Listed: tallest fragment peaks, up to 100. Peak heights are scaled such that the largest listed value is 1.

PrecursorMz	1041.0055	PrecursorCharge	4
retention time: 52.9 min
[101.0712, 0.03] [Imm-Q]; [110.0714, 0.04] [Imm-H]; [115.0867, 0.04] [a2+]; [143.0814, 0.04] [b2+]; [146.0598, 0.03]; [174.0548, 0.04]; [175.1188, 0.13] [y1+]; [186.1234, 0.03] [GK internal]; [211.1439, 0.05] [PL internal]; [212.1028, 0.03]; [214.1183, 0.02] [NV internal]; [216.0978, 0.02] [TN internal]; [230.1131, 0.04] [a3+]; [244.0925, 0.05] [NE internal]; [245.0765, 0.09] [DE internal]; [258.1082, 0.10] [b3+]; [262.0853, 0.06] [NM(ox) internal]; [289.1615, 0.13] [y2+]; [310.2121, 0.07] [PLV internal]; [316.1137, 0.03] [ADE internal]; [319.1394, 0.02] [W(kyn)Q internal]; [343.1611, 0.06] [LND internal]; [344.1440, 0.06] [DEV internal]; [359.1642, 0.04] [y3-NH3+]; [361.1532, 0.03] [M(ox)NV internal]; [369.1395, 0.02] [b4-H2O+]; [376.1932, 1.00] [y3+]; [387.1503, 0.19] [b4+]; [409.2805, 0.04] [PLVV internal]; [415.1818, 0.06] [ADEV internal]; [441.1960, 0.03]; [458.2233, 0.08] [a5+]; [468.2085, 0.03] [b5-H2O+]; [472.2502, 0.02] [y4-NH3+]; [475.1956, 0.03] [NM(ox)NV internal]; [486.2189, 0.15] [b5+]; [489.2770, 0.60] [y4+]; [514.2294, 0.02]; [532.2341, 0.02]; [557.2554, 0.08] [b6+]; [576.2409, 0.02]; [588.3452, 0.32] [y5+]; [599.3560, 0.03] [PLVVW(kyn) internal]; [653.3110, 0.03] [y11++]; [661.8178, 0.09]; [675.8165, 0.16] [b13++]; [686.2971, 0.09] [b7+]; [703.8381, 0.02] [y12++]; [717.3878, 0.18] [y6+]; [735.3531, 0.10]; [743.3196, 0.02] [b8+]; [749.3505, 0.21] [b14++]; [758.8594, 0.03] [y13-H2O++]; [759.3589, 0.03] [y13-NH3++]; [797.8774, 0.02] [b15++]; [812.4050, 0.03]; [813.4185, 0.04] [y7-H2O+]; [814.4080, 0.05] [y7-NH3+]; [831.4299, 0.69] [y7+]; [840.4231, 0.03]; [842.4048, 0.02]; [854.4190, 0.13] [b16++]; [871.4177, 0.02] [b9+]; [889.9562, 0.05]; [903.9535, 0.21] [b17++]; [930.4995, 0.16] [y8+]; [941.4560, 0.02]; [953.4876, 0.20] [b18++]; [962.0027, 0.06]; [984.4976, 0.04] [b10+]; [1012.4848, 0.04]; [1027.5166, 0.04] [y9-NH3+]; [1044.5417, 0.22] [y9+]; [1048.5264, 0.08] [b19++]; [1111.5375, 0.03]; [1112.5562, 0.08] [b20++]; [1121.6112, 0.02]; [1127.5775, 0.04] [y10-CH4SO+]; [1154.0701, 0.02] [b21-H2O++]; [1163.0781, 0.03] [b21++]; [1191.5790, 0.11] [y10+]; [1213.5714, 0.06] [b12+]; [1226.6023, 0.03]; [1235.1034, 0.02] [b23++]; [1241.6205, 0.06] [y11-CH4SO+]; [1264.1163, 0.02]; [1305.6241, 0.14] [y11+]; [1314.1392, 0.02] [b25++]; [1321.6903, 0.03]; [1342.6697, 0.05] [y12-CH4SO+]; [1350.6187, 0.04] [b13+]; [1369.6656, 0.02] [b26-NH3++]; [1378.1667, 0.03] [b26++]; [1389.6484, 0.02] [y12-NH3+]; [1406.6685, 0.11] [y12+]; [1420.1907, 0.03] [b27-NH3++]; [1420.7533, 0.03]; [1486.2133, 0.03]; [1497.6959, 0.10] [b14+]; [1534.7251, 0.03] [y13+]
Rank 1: AADEVAEGKLNDHFPLVVW(kyn)QTGSGTQTNM(ox)NVNEVISNR (0.90)
Monoisotopic mass: 4159.9869 Da; Error: +1.4 ppm; Share of listed intensity explained: 90%; Cleavages seen: 33 of 37; Organism: Homo sapiens; Observed mass: 4159.993 Da; Residues the ladder does not order: N11-D12, G22-S23, G24-T25

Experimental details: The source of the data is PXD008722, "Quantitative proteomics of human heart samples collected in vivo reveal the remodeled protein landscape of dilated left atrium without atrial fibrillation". Species of origin: Homo sapiens. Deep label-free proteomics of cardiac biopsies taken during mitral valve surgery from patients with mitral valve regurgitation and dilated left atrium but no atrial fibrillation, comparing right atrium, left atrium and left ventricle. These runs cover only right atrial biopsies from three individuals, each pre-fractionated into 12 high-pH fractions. Recorded for this sample: material: right atrium biopsy; clinical group: mitral valve regurgitation; fraction: 4. The protease used was trypsin. The spectra come from Q Exactive, and fragmentation was by HCD.